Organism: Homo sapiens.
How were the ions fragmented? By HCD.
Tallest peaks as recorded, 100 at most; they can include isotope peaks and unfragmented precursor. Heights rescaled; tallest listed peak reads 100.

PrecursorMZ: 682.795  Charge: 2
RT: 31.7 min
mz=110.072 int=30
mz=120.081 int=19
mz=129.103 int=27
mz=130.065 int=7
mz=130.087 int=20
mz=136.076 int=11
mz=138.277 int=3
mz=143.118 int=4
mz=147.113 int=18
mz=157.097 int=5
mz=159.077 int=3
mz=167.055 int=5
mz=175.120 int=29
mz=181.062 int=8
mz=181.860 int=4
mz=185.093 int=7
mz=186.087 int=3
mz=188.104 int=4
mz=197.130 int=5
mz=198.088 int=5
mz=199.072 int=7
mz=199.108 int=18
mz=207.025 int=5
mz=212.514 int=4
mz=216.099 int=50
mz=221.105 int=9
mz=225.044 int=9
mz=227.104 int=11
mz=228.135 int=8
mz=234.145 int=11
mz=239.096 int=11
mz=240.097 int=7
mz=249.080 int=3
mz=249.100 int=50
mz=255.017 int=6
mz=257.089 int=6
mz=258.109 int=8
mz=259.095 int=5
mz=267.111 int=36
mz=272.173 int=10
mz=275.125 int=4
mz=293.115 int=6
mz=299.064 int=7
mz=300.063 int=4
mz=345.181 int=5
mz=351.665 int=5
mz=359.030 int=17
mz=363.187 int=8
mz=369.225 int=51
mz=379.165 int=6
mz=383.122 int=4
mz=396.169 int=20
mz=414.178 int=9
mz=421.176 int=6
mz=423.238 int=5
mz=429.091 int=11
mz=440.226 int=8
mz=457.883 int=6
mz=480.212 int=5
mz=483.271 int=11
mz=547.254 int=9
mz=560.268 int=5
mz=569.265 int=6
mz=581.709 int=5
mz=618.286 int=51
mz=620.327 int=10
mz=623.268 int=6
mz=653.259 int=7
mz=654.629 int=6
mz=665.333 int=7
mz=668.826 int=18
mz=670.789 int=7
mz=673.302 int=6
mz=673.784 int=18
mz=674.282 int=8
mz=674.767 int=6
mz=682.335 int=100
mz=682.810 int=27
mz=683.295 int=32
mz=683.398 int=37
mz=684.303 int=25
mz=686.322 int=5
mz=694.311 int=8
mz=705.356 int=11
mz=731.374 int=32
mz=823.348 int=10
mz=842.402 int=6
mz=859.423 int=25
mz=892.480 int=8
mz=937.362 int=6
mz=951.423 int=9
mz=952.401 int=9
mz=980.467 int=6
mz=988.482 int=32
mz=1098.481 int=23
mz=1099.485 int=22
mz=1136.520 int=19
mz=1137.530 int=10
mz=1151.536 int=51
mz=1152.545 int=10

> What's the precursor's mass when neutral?
The calculation (m/z − 1.00728) × 2 returns 1363.575 Da.

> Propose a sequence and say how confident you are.
#1 EHFQEAMEESK (0.99)

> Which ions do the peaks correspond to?
- 110.072: imm. H
- 120.081: imm. F
- 129.103: y1-18
- 130.087: y1-17
- 147.113: y1
- 234.145: y2
- 249.100: b2-18
- 267.111: b2
- 345.181: y3-18
- 363.187: y3
- 396.169: b3-18
- 414.178: b3
- 623.268: y5
- 653.259: b5-18
- 673.784: p-18(2+)
- 674.282: p-18(2+) isotope
- 694.311: y6
- 823.348: y7
- 951.423: y8
- 1098.481: y9
- 1099.485: y9 isotope

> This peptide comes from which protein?
45 kDa calcium-binding protein (SDF4, Q9BRK5), residues 133 to 143.

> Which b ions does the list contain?
b2 and b3.